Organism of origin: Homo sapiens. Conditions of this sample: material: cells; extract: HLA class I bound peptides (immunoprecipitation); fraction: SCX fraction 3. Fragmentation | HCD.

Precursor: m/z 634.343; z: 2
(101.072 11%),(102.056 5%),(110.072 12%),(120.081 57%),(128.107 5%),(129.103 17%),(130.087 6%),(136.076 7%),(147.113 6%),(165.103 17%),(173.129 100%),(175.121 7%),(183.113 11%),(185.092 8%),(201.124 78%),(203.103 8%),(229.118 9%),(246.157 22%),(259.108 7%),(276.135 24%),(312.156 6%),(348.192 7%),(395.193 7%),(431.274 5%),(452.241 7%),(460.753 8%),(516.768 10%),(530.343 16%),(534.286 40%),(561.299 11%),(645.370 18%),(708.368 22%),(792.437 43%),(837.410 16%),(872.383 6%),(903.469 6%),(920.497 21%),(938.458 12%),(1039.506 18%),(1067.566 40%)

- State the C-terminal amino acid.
  Residue: lysine (K).

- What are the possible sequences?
  * TVFQFDVQRK (99%)

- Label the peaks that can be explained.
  [(101.072, "Imm-Q"), (120.081, "Imm-F"), (129.103, "y1-H2O"), (130.087, "y1-NH3"), (147.113, "y1"), (173.129, "a2"), (183.113, "b2-H2O"), (201.124, "b2"), (276.135, "FQ internal"), (348.192, "b3"), (431.274, "y3"), (452.241, "y7-NH3^2"), (460.753, "y7^2"), (530.343, "y4"), (534.286, "y8^2"), (645.370, "y5"), (792.437, "y6"), (837.410, "b7"), (903.469, "y7-NH3"), (920.497, "y7"), (1067.566, "y8")]

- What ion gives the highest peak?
  Ion: a2. m/z: 173.129. Corresponds to the first 2 residues (TV), charge 1+, minus CO.

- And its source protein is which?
  Nardilysin (NRDC, O43847), residues 272 to 281.

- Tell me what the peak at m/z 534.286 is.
  The signal at m/z 534.286 corresponds to y8^2, namely the last 8 residues (FQFDVQRK), charge 2+.